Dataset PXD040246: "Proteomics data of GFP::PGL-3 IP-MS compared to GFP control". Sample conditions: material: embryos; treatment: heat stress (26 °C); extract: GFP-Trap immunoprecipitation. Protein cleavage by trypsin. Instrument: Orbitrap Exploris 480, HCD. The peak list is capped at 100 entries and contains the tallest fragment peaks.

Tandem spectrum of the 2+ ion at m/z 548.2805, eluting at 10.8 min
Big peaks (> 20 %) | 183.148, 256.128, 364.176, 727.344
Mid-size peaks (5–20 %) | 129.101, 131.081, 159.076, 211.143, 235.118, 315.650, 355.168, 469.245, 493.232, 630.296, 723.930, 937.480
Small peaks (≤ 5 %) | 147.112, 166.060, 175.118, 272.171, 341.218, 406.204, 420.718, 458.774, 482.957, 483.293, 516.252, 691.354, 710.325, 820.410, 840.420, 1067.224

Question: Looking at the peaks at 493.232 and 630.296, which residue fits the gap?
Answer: A difference of 137.064 is observed; it matches histidine (H), residue mass 137.059.

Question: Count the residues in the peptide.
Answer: Number of residues: 11.

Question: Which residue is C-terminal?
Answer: Arginine, written R.

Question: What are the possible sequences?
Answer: SAPIPHSSSGR [almost certain]

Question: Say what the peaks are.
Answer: 727.344 -> y7, 364.176 -> y7++, 256.128 -> b3, 183.148 -> internal PI-CO, 469.245 -> y9++, 493.232 -> y5, 937.480 -> y9, 131.081 -> a2, 315.650 -> y6++, 211.143 -> internal PI, 235.118 -> internal PH, 159.076 -> b2, 355.168 -> y7-H2O++, 630.296 -> y6, 840.420 -> y8, 420.718 -> y8++, 406.204 -> y4, 175.118 -> y1, 710.325 -> y7-NH3